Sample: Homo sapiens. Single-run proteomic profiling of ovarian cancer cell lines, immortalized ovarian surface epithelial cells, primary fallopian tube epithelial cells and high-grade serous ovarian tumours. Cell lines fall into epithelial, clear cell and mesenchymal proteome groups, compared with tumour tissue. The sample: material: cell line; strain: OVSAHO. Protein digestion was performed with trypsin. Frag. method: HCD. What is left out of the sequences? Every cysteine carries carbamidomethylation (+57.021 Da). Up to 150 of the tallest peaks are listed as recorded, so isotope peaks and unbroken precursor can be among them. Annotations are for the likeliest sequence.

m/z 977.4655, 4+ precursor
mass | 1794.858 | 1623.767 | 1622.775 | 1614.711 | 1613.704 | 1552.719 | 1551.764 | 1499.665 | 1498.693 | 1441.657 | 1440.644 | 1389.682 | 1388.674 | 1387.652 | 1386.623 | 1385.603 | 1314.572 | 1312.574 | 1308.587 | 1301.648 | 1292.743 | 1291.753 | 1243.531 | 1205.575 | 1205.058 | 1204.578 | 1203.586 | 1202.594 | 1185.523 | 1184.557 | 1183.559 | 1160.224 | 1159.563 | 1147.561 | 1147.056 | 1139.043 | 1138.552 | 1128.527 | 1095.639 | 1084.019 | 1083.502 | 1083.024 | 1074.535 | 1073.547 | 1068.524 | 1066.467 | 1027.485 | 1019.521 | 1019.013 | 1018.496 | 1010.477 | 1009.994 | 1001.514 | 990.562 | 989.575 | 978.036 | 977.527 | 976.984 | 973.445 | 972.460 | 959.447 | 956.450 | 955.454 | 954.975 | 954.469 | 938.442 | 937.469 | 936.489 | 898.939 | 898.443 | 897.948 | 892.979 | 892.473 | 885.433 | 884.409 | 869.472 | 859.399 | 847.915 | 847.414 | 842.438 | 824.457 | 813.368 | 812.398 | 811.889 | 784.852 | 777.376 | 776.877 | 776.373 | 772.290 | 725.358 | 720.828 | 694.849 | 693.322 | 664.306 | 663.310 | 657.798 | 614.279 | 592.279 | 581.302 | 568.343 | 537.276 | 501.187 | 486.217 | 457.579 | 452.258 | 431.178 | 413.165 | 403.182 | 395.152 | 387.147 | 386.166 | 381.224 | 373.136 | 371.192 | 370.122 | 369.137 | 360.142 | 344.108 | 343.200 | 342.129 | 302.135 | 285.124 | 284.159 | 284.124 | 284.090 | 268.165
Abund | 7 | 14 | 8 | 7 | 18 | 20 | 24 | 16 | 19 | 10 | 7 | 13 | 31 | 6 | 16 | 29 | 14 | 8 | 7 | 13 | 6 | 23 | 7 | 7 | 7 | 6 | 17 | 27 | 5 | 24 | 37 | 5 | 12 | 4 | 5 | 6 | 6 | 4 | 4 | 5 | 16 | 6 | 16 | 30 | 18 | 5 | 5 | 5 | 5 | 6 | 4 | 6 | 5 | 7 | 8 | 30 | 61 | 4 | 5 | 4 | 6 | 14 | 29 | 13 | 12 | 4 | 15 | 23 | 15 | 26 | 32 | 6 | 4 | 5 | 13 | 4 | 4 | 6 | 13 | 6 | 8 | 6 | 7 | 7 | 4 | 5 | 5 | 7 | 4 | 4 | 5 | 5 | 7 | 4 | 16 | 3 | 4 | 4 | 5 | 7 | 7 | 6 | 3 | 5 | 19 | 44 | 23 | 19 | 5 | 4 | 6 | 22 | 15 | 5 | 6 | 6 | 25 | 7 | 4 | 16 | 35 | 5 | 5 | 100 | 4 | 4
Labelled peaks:
mz,ion
381.22,y3 +HPK
452.26,y4 +A
581.30,y5 +E
936.49,y8 +NQL
1073.55,y9 +H
537.28,y9²⁺
1202.59,y10 +E
1301.65,y11 +V
1388.67,y12 +S
694.85,y12²⁺
1551.76,y13 +Y
776.37,y13²⁺
1622.78,y14 +A
811.89,y14²⁺
847.41,y15²⁺ +A
1794.86,y16 +T
897.95,y16²⁺
954.47,y17²⁺ +I
1018.50,y18²⁺ +Q
1083.02,y19²⁺ +E
1147.06,y20²⁺ +Q
959.45,y34⁴⁺
302.14,b3 +ATE
431.18,b4 +E
772.29,b7 +PED
1027.49,b9 +VR
1243.53,b11 +SE
1314.57,b12 +A
657.80,b12²⁺
1385.60,b13 +A
693.32,b13²⁺
1498.69,b14 +L
1613.70,b15 +D
1009.99,y18-NH3²⁺
1074.54,y19-NH3²⁺
1138.55,y20-NH3²⁺
1387.65,y25-H2O²⁺
284.12,b3-H2O
413.17,b4-H2O
403.18,a4
342.13,internal-PED
371.19,internal-EQI
373.14,internal-DQE
386.17,internal-QEQ
486.22,internal-LDQE
501.19,internal-DQEQ
285.12,b3-H2O M+1
776.88,y13²⁺ M+1
777.38,y13²⁺ M+2
812.40,y14²⁺ M+1
847.92,y15²⁺ M+1
898.44,y16²⁺ M+1
898.94,y16²⁺ M+2
954.98,y17²⁺ M+1
1147.56,y20²⁺ M+1
1389.68,y12 M+1
1614.71,b15 M+1
1623.77,y14 M+1
Rank 1: ATEEPEDVRSEAALDQEQITAAYSVEHNQLEAHPK as its M+1 isotope - favoured, 75%; ATEEPEDVRSEAALDQ[Deamidated]EQITAAYSVEHNQLEAHPK - outside chance, 10%; none of these - outside chance, 15%
Source protein: Protein PRRC2C (PRRC2C, Q9Y520) | Residues: 825-859 | Taxon: Homo sapiens | Measured neutral mass: 3905.833 Da (M+1 peak)